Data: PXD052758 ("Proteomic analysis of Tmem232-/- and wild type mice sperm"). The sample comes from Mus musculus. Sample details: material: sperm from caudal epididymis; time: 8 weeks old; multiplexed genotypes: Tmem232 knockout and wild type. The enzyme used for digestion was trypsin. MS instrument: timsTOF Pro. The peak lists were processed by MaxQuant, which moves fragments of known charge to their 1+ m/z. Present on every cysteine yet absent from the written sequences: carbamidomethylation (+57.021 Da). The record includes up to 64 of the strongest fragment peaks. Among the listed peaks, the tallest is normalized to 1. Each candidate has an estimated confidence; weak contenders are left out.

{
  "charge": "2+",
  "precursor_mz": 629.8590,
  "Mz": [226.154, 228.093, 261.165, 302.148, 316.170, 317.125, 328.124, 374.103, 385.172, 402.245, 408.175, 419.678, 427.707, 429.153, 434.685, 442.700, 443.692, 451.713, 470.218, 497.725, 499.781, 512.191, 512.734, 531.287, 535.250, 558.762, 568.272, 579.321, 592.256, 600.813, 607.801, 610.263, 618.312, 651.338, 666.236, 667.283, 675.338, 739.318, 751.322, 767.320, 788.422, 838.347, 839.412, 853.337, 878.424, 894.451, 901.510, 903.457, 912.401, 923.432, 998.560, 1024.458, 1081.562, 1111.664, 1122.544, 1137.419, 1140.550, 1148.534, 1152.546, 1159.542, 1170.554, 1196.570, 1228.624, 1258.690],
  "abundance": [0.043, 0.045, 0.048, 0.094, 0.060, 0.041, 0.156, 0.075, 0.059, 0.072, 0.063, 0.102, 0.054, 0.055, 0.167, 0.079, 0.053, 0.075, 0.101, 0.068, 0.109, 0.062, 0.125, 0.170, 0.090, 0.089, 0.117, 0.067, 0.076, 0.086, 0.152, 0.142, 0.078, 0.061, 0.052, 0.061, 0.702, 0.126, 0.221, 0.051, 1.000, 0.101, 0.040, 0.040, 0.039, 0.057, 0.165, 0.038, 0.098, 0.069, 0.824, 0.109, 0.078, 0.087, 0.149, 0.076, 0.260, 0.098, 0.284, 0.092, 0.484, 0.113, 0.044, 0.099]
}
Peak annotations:
402.245	y(3)
531.287	y(4)
618.312	y(5)
675.338	y(6)
788.422	y(7)
901.510	y(8)
998.560	y(9)
499.781	y(9)^2
261.165	b(2)
What it could be: {"FLPLIGSEVQR": 0.99}
Modifications: none; Theoretical neutral mass: 1257.7081 Da; Mass error: -3.7 ppm; Share of listed intensity explained: 37%; Cleavages seen: 7 of 10; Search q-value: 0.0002; Species: Mus musculus; Precursor neutral mass: 1257.703 Da